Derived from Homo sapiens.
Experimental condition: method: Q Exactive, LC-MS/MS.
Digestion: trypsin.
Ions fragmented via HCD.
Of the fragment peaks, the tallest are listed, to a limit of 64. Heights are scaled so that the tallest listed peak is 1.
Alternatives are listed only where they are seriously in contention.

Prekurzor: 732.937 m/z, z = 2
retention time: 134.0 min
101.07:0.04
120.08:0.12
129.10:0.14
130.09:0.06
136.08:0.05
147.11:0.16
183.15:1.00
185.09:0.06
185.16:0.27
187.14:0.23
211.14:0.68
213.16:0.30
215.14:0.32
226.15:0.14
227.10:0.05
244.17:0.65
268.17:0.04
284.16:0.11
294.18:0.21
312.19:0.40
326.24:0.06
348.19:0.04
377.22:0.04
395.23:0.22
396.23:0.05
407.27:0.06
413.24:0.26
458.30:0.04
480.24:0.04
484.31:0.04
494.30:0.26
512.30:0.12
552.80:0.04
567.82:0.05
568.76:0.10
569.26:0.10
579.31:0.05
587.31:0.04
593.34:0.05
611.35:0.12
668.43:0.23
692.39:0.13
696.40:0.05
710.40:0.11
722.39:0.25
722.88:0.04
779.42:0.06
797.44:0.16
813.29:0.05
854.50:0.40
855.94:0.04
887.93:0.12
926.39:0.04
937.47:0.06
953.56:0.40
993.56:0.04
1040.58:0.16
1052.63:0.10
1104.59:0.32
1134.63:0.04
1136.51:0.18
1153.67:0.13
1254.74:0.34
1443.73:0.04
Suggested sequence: PITTVVGEPITIPK - 99%
Modified residues: none
Calculated monoisotopic mass: 1463.8599 Da
Share of listed intensity explained: 66%
Neutral mass: 1463.859 Da
Fragment matches:
129.10	y1-H2O
130.09	y1-NH3
147.11	y1
183.15	a2
187.14	internal-IT-CO
211.14	b2
215.14	internal-IT
226.15	y2-H2O
227.10	internal-EP
244.17	y2
294.18	b3-H2O
312.19	b3
395.23	b4-H2O
413.24	b4
458.30	y4
484.31	a5
494.30	b5-H2O
512.30	b5
668.43	y6
779.42	b8-H2O
797.44	b8
854.50	y8
953.56	y9
1052.63	y10
1153.67	y11
1254.74	y12